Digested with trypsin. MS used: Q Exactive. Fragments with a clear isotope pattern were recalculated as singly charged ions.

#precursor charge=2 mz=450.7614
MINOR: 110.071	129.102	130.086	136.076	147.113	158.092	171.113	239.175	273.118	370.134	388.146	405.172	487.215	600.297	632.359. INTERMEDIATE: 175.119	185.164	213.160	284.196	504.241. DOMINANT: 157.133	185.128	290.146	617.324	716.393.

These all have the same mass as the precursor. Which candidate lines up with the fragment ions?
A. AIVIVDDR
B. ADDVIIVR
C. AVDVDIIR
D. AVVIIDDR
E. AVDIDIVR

Candidate A. The number of matched b and y ions is 8 for A, 1 for B, 2 for C, 4 for D and 2 for E.

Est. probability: 99%
Annotation:
mz,ion
175.119,y1
290.146,y2
405.172,y3
504.241,y4
617.324,y5
716.393,y6
185.128,b2
284.196,b3
158.092,y1-NH3
273.118,y2-NH3
388.146,y3-NH3
487.215,y4-NH3
600.297,y5-NH3
157.133,a2
185.164,int IV-CO
213.160,int IV